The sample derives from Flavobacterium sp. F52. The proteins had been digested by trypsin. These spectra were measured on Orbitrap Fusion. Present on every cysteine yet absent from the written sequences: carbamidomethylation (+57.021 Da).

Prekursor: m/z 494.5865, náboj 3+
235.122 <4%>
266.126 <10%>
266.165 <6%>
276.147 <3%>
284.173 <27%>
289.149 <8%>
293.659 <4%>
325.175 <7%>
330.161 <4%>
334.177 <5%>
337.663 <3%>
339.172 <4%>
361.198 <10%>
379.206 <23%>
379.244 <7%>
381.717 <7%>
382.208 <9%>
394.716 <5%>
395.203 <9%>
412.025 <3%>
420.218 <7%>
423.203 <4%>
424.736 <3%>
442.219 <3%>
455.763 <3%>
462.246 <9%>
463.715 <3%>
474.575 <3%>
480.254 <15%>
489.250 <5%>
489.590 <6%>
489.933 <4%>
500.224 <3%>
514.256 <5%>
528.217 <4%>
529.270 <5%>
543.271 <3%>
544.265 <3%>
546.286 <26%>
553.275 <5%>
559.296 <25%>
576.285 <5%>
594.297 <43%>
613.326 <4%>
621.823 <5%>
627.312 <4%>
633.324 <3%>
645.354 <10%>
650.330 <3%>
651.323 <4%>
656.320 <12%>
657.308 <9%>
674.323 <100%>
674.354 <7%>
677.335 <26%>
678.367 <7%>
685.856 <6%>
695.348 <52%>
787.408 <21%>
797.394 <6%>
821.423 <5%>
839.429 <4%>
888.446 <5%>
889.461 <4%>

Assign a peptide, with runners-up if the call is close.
{"HQITNTIDFQHK": "99%"}

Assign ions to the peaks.
266.126 b2; 284.173 y2; 337.663 y5++; 339.172 b6-H2O++; 361.198 b3-H2O; 379.206 b3; 395.203 y3-NH3; 462.246 b4-H2O; 480.254 b4; 528.217 internal DFQH; 543.271 y9-H2O++; 559.296 y4; 576.285 b5-H2O; 594.297 b5; 656.320 y5-H2O; 657.308 y5-NH3; 674.323 y5; 677.335 b6-H2O; 695.348 b6; 787.408 y6; 888.446 y7

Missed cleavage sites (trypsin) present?
Count: 0.

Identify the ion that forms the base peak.
The m/z 674.323 peak is y5, meaning the last 5 residues (DFQHK), charge 1+.

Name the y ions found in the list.
y2, y4, y5, y6 and y7.

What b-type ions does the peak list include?
b2, b3, b4, b5 and b6.